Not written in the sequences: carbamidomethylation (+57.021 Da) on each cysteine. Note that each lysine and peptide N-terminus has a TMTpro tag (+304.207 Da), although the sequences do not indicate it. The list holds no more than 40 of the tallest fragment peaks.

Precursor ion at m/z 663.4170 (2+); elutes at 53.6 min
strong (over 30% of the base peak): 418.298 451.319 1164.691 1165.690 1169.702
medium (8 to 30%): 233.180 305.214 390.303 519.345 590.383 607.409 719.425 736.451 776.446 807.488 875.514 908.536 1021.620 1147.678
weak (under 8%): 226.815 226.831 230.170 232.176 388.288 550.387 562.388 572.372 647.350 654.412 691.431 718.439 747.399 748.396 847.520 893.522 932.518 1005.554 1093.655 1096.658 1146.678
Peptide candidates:
1. LTAEGVK: very high
Formula: C47[13C]14H106N10[15N]4O17 | Calculated mass: 1324.8211 Da | Cleavages seen: 6 of 6 | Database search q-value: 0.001 | Precursor neutral mass: 1324.819 Da | Residues whose order the peaks leave open: none
Identified fragments:
| m/z | ion |
|---|---|
| 451.32 | y1 |
| 550.39 | y2 |
| 607.41 | y3 |
| 736.45 | y4 |
| 807.49 | y5 |
| 908.54 | y6 |
| 418.30 | b1 |
| 519.35 | b2 |
| 590.38 | b3 |
| 719.43 | b4 |
| 776.45 | b5 |
| 875.51 | b6 |
| 718.44 | y4-H2O |
| 572.37 | b3-H2O |
| 390.30 | a1 |
| 562.39 | a3 |
| 691.43 | a4 |
| 847.52 | a6 |
| 654.41 | parent-H2O²⁺ |
| 305.21 | tag ion |

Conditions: Digestion: trypsin. Mass spectrometer: Orbitrap Fusion Lumos.